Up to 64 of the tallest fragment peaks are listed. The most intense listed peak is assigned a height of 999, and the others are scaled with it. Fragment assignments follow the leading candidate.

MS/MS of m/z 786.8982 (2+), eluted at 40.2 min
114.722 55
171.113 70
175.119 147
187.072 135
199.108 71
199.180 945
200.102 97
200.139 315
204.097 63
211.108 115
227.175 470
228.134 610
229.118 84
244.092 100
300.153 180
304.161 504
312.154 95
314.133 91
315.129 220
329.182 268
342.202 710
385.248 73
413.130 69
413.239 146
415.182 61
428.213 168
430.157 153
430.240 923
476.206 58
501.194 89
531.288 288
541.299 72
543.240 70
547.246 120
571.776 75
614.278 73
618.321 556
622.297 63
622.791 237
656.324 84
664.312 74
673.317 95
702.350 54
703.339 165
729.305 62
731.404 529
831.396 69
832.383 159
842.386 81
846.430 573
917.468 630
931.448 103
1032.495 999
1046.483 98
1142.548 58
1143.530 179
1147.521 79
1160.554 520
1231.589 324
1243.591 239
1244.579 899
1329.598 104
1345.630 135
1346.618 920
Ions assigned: y1 +R at 175.119, y4 +PGT at 430.240, y5 +T at 531.288, y6 +S at 618.321, y7 +L at 731.404, y8 +D at 846.430, y9 +A at 917.468, y10 +D at 1032.495, y11 +Q at 1160.554, y12 +A at 1231.589, y13 +D at 1346.618, b2 +IL at 227.175, b3 +D at 342.202, b4 +A at 413.239, b5 +Q at 541.299, b6 +D at 656.324, b8 +AD at 842.386, y11-H2O at 1142.548, y11-H2O^2 at 571.776, y13-NH3 at 1329.598, a2 at 199.180, TP-CO internal at 171.113, DA internal at 187.072, TP internal at 199.108, AQ internal at 200.102, LD internal at 229.118, QD internal at 244.092, LDA internal at 300.153, DAQ internal at 315.129, DADL internal at 415.182, LDAQ internal at 428.213, DAQD internal at 430.157
Putative IDs:
- ILDAQDADLSTPGTR 0.99
Mods: none | Molecular formula: C65H109N19O26 | Calculated mass: 1571.7791 Da | Mass error: +1.7 ppm | Backbone bonds with an ion: 11 of 14 | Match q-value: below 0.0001 | Protein: phosphoglucomutase (alpha-D-glucose-1,6-bisphosphate-dependent) (Pden_4423, A1BAE3) | Residues: 155-169 | Order taken from the database: P12-T14
Likely also present: NLTPTDVEGVAGNER, charge 2, m/z 786.39; its peaks: b2 at 228.134, y2 at 304.161, b3 at 329.182, y7 at 702.350, y8 at 831.396, y12 at 1243.591

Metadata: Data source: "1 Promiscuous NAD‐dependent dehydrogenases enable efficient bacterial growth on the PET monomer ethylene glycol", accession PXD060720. This one is from Paracoccus denitrificans SD1. Sample conditions: material: cells. The protease here was trypsin. Acquisition details: instrument Orbitrap Exploris 480, fragmentation HCD.